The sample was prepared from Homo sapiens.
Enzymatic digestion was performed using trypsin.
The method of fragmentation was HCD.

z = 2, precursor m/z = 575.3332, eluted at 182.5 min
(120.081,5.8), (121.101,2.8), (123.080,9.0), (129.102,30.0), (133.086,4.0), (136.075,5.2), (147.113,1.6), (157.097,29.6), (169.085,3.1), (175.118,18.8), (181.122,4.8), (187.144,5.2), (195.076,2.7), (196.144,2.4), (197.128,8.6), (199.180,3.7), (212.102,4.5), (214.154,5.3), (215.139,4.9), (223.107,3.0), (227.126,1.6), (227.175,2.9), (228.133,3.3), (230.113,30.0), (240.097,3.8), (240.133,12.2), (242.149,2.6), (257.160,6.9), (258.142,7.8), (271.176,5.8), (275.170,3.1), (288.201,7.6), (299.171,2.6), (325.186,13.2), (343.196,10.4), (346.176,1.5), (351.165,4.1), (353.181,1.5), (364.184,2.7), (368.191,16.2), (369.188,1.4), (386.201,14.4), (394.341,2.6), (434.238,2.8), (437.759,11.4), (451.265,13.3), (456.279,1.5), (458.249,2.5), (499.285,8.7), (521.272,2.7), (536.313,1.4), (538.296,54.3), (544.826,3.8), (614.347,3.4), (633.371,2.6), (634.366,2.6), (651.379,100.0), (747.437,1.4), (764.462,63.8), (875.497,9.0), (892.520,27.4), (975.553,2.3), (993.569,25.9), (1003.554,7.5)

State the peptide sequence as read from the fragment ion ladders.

The precursor ion (m/z 575.3332, charge 2+) has a neutral mass of 1148.652 Da.

From a start of water plus a proton (19.018), the y ions read from the C-terminal end:
y1 175.118: +156.100 = R
y2 288.201: +113.083 = L/I
y3 451.265: +163.064 = Y
y4 538.296: +87.031 = S
y5 651.379: +113.083 = L/I
y6 764.462: +113.083 = L/I
y7 892.520: +128.058 = Q
y8 993.569: +101.049 = T
Gap between the last y ion and the whole peptide (MH+): 156.09 = a gap that may be R, or G + V (this step gives no order)

Starting from a proton (1.007), the b series reads from the N-terminus:
b 157.097: +156.090 = a gap that may be R, or G + V (this step gives no order)
b 258.142: +101.045 = T
b 386.201: +128.059 = Q
b 499.285: +113.084 = L/I
b 975.553: +476.268 = a gap that this step does not resolve
Difference between MH+ less water and the last b ion: 156.10 = R

Result: <gap 156.090>TQLLSYLR, incomplete where a mass is shown. L stands for leucine or isoleucine, which have the same mass.

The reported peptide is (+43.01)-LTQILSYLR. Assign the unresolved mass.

(+43.01)-L weighs 156.090, for the gap of 156.090.
Calculated mass 1148.655 Da; observed 1148.652 Da.

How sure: 99%
Matched peaks: 175.12 -> y1, 288.20 -> y2, 451.27 -> y3, 538.30 -> y4, 651.38 -> y5, 764.46 -> y6, 892.52 -> y7, 993.57 -> y8, 157.10 -> b1, 258.14 -> b2, 386.20 -> b3, 499.29 -> b4, 975.55 -> b8, 271.18 -> y2-NH3, 434.24 -> y3-NH3, 521.27 -> y4-NH3, 633.37 -> y5-H2O, 747.44 -> y6-NH3, 875.50 -> y7-NH3, 437.76 -> y7-H2O(2+), 240.13 -> b2-H2O, 368.19 -> b3-H2O, 129.10 -> a1, 199.18 -> IL-CO internal, 212.10 -> TQ-H2O internal, 214.15 -> QI-CO internal, 227.18 -> IL internal, 230.11 -> TQ internal, 242.15 -> QI internal, 325.19 -> TQI-H2O internal, 343.20 -> TQI internal, 346.18 -> LSY-H2O internal, 364.18 -> LSY internal, 456.28 -> TQIL internal, 136.08 -> Y immonium